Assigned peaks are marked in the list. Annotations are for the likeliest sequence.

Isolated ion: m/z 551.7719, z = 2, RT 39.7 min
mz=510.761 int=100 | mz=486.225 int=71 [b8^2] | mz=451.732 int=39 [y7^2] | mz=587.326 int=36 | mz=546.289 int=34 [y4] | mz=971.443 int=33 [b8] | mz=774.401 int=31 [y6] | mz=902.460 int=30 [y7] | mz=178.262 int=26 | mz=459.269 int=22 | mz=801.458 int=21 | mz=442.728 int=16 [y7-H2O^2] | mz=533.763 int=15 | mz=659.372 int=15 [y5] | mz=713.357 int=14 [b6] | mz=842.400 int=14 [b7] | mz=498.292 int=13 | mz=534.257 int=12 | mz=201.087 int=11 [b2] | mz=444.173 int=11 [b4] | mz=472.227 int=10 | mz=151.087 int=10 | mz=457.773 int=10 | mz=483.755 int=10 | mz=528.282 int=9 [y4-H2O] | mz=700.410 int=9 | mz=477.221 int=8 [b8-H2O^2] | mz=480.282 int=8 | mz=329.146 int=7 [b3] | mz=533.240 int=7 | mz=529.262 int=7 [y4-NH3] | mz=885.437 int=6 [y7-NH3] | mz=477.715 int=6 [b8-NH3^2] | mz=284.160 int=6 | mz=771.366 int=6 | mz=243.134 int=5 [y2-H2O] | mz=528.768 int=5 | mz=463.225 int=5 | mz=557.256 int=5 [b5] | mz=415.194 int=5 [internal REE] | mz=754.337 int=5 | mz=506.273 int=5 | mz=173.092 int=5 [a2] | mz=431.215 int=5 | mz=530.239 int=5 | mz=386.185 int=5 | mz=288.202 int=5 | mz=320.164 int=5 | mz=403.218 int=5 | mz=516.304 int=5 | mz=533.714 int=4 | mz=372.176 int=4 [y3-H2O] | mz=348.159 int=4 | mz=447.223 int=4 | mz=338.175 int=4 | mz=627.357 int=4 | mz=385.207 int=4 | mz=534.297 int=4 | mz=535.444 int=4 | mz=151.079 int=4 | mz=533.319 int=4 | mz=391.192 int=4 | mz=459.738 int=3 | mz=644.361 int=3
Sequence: AEQDIREEI, 99%
Precursor error: -0.9 ppm
Bond coverage: 7 of 8
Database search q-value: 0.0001
Organism: Homo sapiens
Observed mass: 1101.529 Da

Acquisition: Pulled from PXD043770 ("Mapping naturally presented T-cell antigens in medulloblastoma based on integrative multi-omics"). The sample was sourced from Homo sapiens. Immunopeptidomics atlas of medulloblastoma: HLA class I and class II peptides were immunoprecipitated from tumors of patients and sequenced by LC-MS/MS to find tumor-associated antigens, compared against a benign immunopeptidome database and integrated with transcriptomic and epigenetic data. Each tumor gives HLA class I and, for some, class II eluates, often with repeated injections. Conditions of this sample: material: brain tumor tissue; clinical group: medulloblastoma; extract: HLA class I immunoprecipitation (W6/32). Proteolytic digestion was not part of the sample preparation. The mass spectrometer used was Orbitrap Fusion Lumos, with CID as the fragmentation method.